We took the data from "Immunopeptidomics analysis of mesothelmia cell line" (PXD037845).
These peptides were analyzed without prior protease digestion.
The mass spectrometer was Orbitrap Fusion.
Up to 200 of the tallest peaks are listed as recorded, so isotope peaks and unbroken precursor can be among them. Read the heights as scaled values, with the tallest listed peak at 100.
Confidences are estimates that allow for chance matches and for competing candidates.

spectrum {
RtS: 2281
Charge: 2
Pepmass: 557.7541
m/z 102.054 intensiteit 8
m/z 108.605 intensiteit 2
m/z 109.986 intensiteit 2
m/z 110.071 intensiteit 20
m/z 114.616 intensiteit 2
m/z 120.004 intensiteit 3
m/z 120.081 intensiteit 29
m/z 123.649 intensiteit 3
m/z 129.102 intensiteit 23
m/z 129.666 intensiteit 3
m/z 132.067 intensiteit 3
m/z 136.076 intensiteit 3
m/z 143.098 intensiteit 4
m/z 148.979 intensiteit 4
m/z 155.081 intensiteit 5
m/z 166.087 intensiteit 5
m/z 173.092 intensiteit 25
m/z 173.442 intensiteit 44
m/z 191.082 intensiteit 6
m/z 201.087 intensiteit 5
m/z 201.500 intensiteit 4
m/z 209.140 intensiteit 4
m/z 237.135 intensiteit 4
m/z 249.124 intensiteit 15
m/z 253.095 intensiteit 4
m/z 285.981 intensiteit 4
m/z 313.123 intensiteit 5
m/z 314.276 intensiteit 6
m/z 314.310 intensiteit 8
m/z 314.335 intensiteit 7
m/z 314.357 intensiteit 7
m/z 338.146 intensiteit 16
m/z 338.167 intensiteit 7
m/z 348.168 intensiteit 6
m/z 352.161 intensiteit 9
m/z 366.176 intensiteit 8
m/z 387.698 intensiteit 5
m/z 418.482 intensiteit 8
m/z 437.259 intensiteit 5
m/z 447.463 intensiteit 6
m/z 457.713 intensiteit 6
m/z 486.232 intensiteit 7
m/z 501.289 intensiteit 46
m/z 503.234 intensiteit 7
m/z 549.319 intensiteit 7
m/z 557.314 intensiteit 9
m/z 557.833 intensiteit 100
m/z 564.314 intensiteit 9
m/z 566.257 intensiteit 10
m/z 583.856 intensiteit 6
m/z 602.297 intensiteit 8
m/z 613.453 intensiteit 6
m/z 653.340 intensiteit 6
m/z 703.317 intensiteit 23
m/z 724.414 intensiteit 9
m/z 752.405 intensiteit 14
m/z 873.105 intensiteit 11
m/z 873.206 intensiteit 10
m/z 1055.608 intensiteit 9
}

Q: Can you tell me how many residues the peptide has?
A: 9 amino acid residues.

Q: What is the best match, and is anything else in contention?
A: AEHLDHVM[+15.9949]F (prob. 0.99)

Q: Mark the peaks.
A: 166.087 (y_1), 313.123 (y_2), 457.713 (y_7(2+)), 201.087 (b_2), 338.146 (b_3), 566.257 (b_5), 703.317 (b_6), 352.161 (b_6(2+)), 249.124 (y_2-64), 173.092 (a_2), 366.176 (internal HLD), 503.234 (internal HLDH), 102.054 (immonium E), 110.071 (immonium H), 120.081 (immonium F)

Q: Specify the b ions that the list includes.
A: b2, b3, b5 and b6.

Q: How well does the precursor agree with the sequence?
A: Theory gives m/z 557.7529; the error is then +2.1 ppm.